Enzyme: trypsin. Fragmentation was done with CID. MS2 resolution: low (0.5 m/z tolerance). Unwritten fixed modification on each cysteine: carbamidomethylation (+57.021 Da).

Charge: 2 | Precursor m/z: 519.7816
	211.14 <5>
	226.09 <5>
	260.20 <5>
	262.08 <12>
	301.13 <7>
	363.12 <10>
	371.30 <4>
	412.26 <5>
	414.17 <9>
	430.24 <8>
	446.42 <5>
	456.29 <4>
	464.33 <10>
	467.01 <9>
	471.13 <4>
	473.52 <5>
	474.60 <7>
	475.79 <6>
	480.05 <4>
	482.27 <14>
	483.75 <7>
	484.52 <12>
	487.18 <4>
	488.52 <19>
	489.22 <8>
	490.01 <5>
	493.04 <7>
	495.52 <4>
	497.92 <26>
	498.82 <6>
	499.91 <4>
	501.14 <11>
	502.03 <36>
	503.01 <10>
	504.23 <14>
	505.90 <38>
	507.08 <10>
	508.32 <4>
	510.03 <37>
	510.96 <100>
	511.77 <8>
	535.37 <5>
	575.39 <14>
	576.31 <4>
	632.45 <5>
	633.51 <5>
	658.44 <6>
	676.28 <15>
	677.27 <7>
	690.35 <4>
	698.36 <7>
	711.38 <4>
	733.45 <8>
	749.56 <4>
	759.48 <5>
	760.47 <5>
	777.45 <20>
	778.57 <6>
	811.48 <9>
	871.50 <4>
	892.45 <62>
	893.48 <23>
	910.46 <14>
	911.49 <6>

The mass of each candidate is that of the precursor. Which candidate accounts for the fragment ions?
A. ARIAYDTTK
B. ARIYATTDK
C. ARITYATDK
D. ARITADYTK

B
Matches (b and y ions) = 9 for A, 13 for B, 9 for C and 5 for D.

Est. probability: 99%
Peak assignments: b2-NH3 = 211.14, y2 = 262.08, y3 = 363.12, y4 = 464.33, y8^2 = 484.52, b4-NH3 = 487.18, b4 = 504.23, precursor-H2O^2 = 510.96, y5 = 535.37, b5 = 575.39, b5 13C = 576.31, b6-H2O = 658.44, b6 = 676.28, b6 13C = 677.27, y6 = 698.36, b7-H2O = 759.48, b7 = 777.45, b7 13C = 778.57, y7 = 811.48, b8 = 892.45, b8 13C = 893.48